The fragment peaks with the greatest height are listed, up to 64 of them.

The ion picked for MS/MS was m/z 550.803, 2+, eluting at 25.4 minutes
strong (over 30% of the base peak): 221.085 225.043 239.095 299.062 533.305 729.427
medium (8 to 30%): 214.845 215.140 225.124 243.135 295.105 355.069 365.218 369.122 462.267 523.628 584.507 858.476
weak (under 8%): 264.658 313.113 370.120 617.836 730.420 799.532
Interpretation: EIEPVASK(lac)R
Reliability: good
Next best: nothing close
Formula: C47H81N13O17 | Monoisotopic mass: 1099.5873 Da | Bonds covered: 4 of 8 | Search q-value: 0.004 | Observed mass: 1099.591 Da
Fragment annotation:
533.305 y4
729.427 y6
215.140 a2
365.218 y6^2
462.267 y3
858.476 y7
225.124 b2-18
243.135 b2

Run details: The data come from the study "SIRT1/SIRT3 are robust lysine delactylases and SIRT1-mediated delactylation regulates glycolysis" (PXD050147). Species of origin: Homo sapiens. Experimental condition: strain: HepG2; material: cells; health: hepatoblastoma; genotype: wild type; extract: lysine lactylation peptide enrichment (pan anti-Kla). Proteins were subjected to digestion with trypsin. For these measurements the instrument was Q Exactive HF and fragmentation was done by HCD.